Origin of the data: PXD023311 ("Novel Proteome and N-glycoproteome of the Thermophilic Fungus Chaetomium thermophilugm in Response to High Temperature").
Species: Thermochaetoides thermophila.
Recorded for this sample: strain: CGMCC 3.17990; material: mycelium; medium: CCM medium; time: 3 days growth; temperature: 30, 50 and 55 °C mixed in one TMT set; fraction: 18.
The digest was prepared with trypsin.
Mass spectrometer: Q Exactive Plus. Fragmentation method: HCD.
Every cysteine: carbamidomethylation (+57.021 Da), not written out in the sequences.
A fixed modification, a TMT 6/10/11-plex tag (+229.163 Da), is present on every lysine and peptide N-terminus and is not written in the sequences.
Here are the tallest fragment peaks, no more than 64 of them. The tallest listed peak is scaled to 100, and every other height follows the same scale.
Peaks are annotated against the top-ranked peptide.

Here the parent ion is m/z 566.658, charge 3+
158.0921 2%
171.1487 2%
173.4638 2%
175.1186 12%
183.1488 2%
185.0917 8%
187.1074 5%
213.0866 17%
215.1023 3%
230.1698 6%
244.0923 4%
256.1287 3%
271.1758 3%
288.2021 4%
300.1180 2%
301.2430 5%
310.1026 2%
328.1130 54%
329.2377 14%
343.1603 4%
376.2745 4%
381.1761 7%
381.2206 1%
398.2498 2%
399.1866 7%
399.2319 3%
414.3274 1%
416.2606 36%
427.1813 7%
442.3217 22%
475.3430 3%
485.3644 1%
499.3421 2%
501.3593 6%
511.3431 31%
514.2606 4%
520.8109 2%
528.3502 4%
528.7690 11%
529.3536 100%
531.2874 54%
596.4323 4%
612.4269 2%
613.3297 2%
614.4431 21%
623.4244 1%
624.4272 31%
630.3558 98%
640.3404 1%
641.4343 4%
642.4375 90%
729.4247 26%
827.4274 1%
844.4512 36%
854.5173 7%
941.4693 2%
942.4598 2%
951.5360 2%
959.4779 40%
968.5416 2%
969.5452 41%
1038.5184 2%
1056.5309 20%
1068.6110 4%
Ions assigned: 175.1186 = y1 +R | 288.2021 = y2 +L | 416.2606 = y3 +Q | 531.2874 = y4 +D | 630.3558 = y5 +V | 729.4247 = y6 +V | 844.4512 = y7 +D | 959.4779 = y8 +D | 1056.5309 = y9 +P | 528.7690 = y9²⁺ | 329.2377 = b1 +V | 442.3217 = b2 +L | 529.3536 = b3 +S | 642.4375 = b4 +L | 854.5173 = b6 +PD | 969.5452 = b7 +D | 1068.6110 = b8 +V | 158.0921 = y1-NH3 | 271.1758 = y2-NH3 | 398.2498 = y3-H2O | 399.2319 = y3-NH3 | 514.2606 = y4-NH3 | 613.3297 = y5-NH3 | 827.4274 = y7-NH3 | 941.4693 = y8-H2O | 942.4598 = y8-NH3 | 1038.5184 = y9-H2O | 511.3431 = b3-H2O | 624.4272 = b4-H2O | 951.5360 = b7-H2O | 301.2430 = a1 | 414.3274 = a2 | 501.3593 = a3 | 614.4431 = a4 | 185.0917 = int(PD-CO) | 187.1074 = int(DV-CO) | 213.0866 = int(PD) | 215.1023 = int(DV) | 244.0923 = int(DQ) | 328.1130 = int(PDD) | 343.1603 = int(VDQ) | 427.1813 = int(PDDV) | 230.1698 = intact tag
Proposed peptide: VLSLPDDVVDQLR (prob. 99%)
Formula: C72[13C]4H129N18[15N]O24
Calculated monoisotopic mass: 1696.9562 Da
Share of listed intensity explained: 94%
Cleavages seen: 12 of 12
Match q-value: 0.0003
Measured neutral mass: 1696.952 Da
Stretches of unproven order: none